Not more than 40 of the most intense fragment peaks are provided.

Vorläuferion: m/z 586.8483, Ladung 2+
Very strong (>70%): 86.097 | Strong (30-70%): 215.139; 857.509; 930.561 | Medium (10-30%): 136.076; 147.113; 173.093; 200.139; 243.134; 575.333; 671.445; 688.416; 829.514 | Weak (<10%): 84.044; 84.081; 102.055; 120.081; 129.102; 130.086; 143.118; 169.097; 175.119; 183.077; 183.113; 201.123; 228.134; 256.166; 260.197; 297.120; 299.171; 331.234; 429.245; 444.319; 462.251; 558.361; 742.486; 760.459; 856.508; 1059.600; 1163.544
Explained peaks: y1 +K at 147.113, y2 +L at 260.197, y3 +A at 331.234, y4 +L at 444.319, y5 +N at 558.361, y6 +L at 671.445, y7 +A at 742.486, y8 +S at 829.514, y9 +T at 930.561, y10 +E at 1059.600, b2 +IE at 243.134, y1-H2O at 129.102, y1-NH3 at 130.086, a2 at 215.139, LN-CO internal at 200.139, LN internal at 228.134, ALN internal at 299.171, imm(E-H2O) at 84.044, imm(K-NH3) at 84.081, imm(L/I) at 86.097, imm(E) at 102.055
Best match: IETSALNLALK (firm)
Elemental formula: C52H93N13O17
Mass error: +0.7 ppm
Explained intensity: 66%
Bond coverage: 10 of 10
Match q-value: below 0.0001
Protein: GTPase Der (der, A0A0B7GW83)
Observed mass: 1171.682 Da
Residues whose order the peaks leave open: none
Likely co-fragmented peptide: EANPAILGMVR (2+, m/z 585.82): y1 at 175.119, y4 at 462.251, y5 at 575.333, y6 at 688.416, y8 at 856.508

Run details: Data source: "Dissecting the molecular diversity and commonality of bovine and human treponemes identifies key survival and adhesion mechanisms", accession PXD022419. The sample: organism: Treponema phagedenis; material: cell pellet. Digestion enzyme: trypsin. Spectra were acquired on Q Exactive.